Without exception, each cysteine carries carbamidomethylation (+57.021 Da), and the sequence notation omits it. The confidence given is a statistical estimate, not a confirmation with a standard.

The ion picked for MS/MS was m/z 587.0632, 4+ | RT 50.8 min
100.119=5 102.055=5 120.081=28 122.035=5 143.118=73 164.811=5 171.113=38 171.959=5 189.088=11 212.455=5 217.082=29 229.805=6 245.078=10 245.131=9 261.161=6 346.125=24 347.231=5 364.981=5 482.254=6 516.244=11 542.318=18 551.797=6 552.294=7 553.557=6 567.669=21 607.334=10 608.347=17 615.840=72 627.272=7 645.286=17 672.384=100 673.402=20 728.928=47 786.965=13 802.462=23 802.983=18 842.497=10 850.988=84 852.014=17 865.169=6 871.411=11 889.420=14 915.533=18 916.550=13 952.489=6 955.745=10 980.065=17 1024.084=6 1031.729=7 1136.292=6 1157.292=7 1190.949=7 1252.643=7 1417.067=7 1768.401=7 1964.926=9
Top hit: AVTDEEPFLIFANRYYLRK
Confidence in the match: 0.90
Molecular formula: C110H165N27O30
Calculated mass: 2344.2216 Da
Precursor error: +0.9 ppm
Explained intensity: 59%
Cleavages seen: 6 of 18
Protein match: Prolow-density lipoprotein receptor-related protein 1 (LRP1, Q07954)
Location: 3023-3041
Organism: Homo sapiens
Precursor neutral mass: 2344.224 Da
Peak annotations:
- 102.055: immonium E
- 120.081: immonium F
- 143.118: a2
- 171.113: b2
- 189.088: internal-TD-28
- 217.082: internal-TD
- 245.078: internal-DE
- 245.131: internal-PF
- 261.161: internal-FL
- 346.125: internal-TDE
- 607.334: y9-17^2
- 615.840: y9^2
- 672.384: y10^2
- 728.928: y11^2
- 802.462: y12^2
- 850.988: y13^2

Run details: The sample derives from Homo sapiens. Digestion was done with trypsin. Fragmentation = HCD.